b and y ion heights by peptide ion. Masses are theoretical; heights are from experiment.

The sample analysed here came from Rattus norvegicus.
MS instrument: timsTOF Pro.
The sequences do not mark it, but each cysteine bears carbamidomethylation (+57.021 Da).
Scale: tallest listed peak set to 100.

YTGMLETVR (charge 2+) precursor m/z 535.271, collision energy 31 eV
375.2350;58 = y3
504.2776;100 = y4
617.3617;46 = y5
748.4022;22 = y6
805.4236;45 = y7
906.4713;34 = y8

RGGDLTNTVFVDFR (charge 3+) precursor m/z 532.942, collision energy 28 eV
322.1874;55 = y2
342.1792;100 = y5^2
386.1783;69 = b4
408.2039;71 = b8^2
437.2143;71 = y3
499.2587;34 = y8^2
499.2623;36 = b5
536.2827;73 = y4
600.3100;72 = b6
683.3511;72 = y5
714.3529;17 = b7
782.4196;79 = y6
815.4006;18 = b8
883.4672;48 = y7
914.4690;40 = b9
1061.5375;35 = b10

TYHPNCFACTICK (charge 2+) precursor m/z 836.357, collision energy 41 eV
307.1435;47 = y2
402.1772;33 = b3
420.2275;100 = y3
521.2752;56 = y4
613.2729;71 = b5
681.3058;68 = y5
752.3430;80 = y6
899.4114;77 = y7
1059.4420;27 = y8
1173.4850;27 = y9
1270.5377;14 = y10

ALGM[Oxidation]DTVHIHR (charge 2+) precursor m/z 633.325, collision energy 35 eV
312.1779;62 = y2
504.2122;71 = b5
562.3209;100 = y4
661.3893;19 = y5
877.4639;37 = y7
954.4713;49 = b9
1081.5208;63 = y9

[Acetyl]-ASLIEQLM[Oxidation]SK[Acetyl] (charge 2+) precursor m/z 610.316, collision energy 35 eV
201.0870;36 = b2
314.1711;37 = b3
423.1908;47 = y3
427.2551;37 = b4
536.2748;21 = y4
556.2977;27 = b5
664.3334;55 = y5
793.3760;100 = y6
906.4601;10 = y7
1019.5442;28 = y8

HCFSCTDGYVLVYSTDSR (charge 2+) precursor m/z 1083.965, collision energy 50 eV
298.0968;48 = b2
478.2256;68 = y4
565.2576;65 = y5
728.3210;61 = y6
908.3026;100 = b7
940.4734;31 = y8
1039.5419;32 = y9
1128.3873;32 = b9
1227.4558;16 = b10
1259.6266;30 = y11
1602.6715;29 = b13